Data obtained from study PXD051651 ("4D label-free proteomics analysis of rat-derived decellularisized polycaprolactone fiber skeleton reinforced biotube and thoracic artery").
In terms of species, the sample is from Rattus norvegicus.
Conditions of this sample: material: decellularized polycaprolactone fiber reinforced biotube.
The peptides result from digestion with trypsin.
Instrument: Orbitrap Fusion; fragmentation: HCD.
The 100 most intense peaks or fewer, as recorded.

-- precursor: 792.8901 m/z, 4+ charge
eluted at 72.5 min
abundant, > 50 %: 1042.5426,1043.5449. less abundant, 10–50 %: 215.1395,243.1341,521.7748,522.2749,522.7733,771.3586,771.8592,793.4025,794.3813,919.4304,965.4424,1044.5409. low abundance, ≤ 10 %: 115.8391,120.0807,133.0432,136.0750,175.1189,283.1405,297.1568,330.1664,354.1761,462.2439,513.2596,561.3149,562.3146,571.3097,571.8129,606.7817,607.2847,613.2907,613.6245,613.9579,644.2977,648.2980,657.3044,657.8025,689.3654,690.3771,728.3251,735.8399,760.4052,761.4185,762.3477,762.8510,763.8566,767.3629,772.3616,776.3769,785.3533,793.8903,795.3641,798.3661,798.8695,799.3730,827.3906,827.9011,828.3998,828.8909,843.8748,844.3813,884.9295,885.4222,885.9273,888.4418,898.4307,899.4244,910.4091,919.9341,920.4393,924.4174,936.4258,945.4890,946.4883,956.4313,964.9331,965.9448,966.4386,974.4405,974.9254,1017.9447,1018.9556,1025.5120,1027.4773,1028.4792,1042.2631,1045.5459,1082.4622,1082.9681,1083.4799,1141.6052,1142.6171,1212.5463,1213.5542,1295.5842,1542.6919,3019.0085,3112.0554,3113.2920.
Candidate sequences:
1) IESSSSHVAEGQTLDLNC[Carbamidomethyl]VVPGQAQVTWR, probability 99%
PTMs: carbamidomethylation on C18 | Molecular formula: C134H214N40O47S | Mass error: +0.2 ppm | Protein: Heparan sulfate proteoglycan 2 (Hspg2, F1LTJ5) | Position in protein: 2171-2199 | Organism: Rattus norvegicus | Residues the ladder does not order: I1-E2, S4-H7, G11-Q12, L14-D15, L16-N17, G22-Q23, T27-W28
What each peak is:
175.1189: y1
462.2439: y3
561.3149: y4
689.3654: y5
760.4052: y6
945.4890: y8
1042.5426: y9
521.7748: y9++
1141.6052: y10
571.3097: y10++
243.1341: b2
330.1664: b3
728.3251: b7
827.3906: b8
898.4307: b9
1027.4773: b10
1212.5463: b12
606.7817: b12++
657.3044: b13++
771.3586: b15++
884.9295: b17++
964.9331: b18++
1025.5120: y9-NH3
513.2596: y9-NH3++
1295.5842: b13-H2O
648.2980: b13-H2O++
762.3477: b15-H2O++
762.8510: b15-NH3++
956.4313: b18-NH3++
215.1395: a2
283.1405: internal PGQ
354.1761: internal PGQA
133.0432: immonium C(cam)
522.2749: y9++ isotope
522.7733: y9++ 2nd isotope
571.8129: y10++ isotope
607.2847: b12++ isotope
657.8025: b13++ isotope
771.8592: b15++ isotope
772.3616: b15++ 2nd isotope
946.4883: y8 isotope
965.4424: b18++ isotope
965.9448: b18++ 2nd isotope
966.4386: b18++ 3rd isotope
1028.4792: b10 isotope
1043.5449: y9 isotope
1044.5409: y9 2nd isotope
1045.5459: y9 3rd isotope
1142.6171: y10 isotope
1213.5542: b12 isotope